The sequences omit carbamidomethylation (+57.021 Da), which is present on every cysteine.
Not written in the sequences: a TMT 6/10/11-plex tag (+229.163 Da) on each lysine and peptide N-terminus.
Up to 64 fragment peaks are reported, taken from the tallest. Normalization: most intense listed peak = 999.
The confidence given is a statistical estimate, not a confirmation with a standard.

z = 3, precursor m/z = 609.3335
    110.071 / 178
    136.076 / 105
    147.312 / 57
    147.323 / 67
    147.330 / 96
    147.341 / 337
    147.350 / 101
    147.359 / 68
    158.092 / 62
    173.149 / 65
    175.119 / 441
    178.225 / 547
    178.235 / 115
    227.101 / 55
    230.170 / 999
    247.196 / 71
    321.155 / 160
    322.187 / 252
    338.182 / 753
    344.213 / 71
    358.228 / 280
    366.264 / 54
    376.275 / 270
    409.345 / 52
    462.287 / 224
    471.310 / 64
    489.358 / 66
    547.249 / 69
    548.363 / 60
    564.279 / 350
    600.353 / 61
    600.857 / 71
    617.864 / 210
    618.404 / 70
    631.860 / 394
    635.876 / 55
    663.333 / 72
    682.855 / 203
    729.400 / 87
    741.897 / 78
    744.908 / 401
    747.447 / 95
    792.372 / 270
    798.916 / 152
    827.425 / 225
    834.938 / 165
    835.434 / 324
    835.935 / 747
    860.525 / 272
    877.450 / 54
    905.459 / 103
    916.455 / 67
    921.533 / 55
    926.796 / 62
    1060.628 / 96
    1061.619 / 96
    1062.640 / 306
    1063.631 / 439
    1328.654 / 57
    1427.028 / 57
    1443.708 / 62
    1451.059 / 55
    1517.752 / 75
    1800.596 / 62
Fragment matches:
136.076 immonium Y
158.092 y1-NH3
175.119 y1
230.170 cleaved tag
321.155 y2-NH3
338.182 y2
344.213 b1
547.249 y4-NH3
564.279 y4
631.860 b6^2
663.333 b3
682.855 y8-NH3^2
741.897 y9^2
744.908 b8^2
792.372 b4
905.459 b5
921.533 y5
Peptide call: NTW[Dioxidation]ELKPEYR [high]
Elemental formula: C77[13C]8H130N18[15N]2O24; Calculated mass: 1824.9776 Da; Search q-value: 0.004; Protein match: General transcription factor IIF subunit 2 (Gtf2f2, Q01750); Residues: 231-240; Observed mass: 1824.979 Da

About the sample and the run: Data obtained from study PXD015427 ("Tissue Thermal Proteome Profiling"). organism=Rattus norvegicus. Digestion enzyme: trypsin. Spectra from Q Exactive, fragmentation method HCD.